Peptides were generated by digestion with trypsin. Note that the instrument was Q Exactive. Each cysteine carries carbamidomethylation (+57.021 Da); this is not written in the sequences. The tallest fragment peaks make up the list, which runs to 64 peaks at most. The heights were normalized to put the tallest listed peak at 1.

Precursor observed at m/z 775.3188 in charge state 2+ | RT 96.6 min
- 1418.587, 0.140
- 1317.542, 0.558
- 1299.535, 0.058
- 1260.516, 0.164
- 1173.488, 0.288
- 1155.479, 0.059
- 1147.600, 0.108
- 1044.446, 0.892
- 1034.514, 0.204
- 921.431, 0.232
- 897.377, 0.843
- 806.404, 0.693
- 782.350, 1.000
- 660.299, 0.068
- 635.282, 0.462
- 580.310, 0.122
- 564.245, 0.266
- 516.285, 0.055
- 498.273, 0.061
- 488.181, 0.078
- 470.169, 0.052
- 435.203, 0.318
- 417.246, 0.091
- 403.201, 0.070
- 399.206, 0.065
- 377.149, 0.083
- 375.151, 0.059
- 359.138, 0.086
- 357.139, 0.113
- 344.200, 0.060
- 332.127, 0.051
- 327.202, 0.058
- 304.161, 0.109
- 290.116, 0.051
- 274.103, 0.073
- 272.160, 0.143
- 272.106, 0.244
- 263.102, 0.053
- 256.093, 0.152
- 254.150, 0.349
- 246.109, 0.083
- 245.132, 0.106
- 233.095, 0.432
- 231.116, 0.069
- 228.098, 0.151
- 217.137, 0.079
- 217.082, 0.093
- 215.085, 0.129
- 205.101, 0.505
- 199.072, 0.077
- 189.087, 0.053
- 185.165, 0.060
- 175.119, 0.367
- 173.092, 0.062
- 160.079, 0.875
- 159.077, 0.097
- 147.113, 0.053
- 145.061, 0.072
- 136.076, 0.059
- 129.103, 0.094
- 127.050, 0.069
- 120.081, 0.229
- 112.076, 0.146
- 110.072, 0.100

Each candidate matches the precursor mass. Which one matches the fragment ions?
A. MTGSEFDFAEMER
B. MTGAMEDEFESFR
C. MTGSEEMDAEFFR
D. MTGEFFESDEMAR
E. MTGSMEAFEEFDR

Which one? A, MTGSEFDFAEMER. The b and y ions that match come to 15 for A, 6 for B, 9 for C, 6 for D and 8 for E.

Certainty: 99%
What each peak is:
175.119 y1
304.161 y2
435.203 y3
564.245 y4
635.282 y5
782.350 y6
897.377 y7
1044.446 y8
1173.488 y9
1260.516 y10
1317.542 y11
1418.587 y12
233.095 b2
290.116 b3
377.149 b4
1155.479 y9-H2O
1299.535 y11-H2O
215.085 b2-H2O
272.106 b3-H2O
359.138 b4-H2O
488.181 b5-H2O
205.101 a2
127.050 int GS-H2O
145.061 int GS
159.077 int TG
189.087 int SE-CO
199.072 int SE-H2O
217.082 int SE
228.098 int TGS-H2O
246.109 int TGS
256.093 int GSE-H2O
263.102 int FD
274.103 int GSE
332.127 int AEM
375.151 int TGSE
120.081 imm F